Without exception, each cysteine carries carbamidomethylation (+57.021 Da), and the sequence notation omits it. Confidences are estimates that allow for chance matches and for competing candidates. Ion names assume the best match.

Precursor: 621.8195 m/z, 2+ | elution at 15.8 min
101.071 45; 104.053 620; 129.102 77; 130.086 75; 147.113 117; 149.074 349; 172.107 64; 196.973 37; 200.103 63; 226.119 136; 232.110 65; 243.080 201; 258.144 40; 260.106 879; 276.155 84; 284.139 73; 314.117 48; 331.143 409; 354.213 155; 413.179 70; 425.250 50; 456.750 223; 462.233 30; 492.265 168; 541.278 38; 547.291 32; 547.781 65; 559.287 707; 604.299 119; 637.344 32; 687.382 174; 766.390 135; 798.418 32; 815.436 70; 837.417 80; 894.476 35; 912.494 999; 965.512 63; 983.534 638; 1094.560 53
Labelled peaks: 147.113 y1 +K | 276.155 y2 +E | 462.233 y3 +W | 559.287 y4 +P | 687.382 y5 +K | 815.436 y6 +Q | 912.494 y7 +P | 456.750 y7 2+ | 983.534 y8 +A | 492.265 y8 2+ | 260.106 b2 +MQ | 331.143 b3 +A | 129.102 y1-H2O | 130.086 y1-NH3 | 258.144 y2-H2O | 541.278 y4-H2O | 798.418 y6-NH3 | 894.476 y7-H2O | 965.512 y8-H2O | 1094.560 y9-NH3 | 547.291 y9-H2O 2+ | 547.781 y9-NH3 2+ | 243.080 b2-NH3 | 314.117 b3-NH3 | 232.110 a2 | 172.107 internal QA-CO | 200.103 internal QA | 226.119 internal PQ | 284.139 internal PW | 354.213 internal PQK | 413.179 internal PWE | 425.250 internal APQK | 637.344 internal PQKPW | 766.390 internal PQKPWE | 101.071 Imm-Q | 104.053 Imm-M
Putative peptide: MQAPQKPWEK
Estimated confidence: confident
Modified residues: none | Elemental formula: C56H87N15O15S | Calculated monoisotopic mass: 1241.6227 Da | Mass error: +1.4 ppm | Matched intensity: 92% | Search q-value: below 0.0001 | Protein match: Uncharacterized protein (SMACR_02451, A0A8S8ZND1) | Residues: 200-209 | Stretches of unproven order: M1-Q2

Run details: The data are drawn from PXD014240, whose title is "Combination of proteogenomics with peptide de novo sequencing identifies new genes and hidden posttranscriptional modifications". Species of origin: Sordaria macrospora. Recorded for this sample: strain: R19027 (wild type); genotype: wild type; genome: PRJNA391581; material: mycelium; time: 7 days; medium: BMM liquid medium; method: trypsin digestion, pH 8. Proteolysis was carried out with trypsin.